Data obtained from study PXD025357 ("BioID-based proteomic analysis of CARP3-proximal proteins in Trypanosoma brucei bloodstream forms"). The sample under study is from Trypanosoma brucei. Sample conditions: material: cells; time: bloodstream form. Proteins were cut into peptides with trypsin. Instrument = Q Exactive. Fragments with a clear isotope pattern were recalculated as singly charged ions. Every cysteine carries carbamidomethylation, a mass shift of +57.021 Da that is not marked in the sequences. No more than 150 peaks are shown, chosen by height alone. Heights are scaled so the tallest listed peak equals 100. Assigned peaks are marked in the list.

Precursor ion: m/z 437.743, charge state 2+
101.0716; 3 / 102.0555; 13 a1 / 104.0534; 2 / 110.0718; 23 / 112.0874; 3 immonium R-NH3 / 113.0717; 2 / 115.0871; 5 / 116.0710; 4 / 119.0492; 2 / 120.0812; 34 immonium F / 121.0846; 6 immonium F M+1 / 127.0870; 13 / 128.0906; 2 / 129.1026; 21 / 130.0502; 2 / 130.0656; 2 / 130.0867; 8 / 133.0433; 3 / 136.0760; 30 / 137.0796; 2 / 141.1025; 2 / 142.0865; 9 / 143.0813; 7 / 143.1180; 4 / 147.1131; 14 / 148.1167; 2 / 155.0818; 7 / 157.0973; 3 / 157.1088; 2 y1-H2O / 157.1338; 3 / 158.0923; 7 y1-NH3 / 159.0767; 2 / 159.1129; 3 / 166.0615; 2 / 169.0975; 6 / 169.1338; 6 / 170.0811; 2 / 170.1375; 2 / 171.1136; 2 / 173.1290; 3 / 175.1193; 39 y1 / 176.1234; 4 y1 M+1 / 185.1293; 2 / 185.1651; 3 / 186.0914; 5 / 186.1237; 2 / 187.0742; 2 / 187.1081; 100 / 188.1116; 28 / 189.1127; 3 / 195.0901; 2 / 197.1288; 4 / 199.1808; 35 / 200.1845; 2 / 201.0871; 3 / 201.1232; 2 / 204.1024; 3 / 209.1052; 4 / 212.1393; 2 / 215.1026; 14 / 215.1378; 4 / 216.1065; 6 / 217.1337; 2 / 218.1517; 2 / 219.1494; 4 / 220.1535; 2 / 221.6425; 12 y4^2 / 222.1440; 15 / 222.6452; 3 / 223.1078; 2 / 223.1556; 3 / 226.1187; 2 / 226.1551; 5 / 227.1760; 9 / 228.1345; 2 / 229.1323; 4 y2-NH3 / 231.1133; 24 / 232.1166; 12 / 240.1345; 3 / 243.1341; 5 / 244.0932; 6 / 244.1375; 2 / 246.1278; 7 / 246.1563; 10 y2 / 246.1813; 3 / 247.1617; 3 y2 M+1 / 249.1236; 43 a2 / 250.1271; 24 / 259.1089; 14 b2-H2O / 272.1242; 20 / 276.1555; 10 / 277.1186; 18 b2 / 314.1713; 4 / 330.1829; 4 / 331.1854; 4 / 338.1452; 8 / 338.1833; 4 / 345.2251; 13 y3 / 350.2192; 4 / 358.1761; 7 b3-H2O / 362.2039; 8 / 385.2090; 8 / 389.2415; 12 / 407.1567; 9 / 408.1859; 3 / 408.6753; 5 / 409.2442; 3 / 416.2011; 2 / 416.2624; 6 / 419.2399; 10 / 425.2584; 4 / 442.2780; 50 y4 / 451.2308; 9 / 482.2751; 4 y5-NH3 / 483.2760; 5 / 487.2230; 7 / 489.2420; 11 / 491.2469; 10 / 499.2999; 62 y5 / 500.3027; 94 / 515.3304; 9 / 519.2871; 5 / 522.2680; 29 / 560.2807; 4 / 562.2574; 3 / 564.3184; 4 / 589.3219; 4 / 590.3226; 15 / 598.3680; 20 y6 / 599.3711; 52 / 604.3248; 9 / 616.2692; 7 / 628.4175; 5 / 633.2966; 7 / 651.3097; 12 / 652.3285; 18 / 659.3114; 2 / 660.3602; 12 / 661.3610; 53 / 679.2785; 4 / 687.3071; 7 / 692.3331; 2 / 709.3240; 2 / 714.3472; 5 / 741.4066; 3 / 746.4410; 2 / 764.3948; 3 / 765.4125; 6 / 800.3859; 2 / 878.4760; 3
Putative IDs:
#1 EFVGPVAR - firm
PTMs: none | Formula: C40H63N11O11 | Calculated monoisotopic mass: 873.4709 Da | Backbone bonds with an ion: 6 of 7 | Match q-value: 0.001 | Precursor neutral mass: 873.471 Da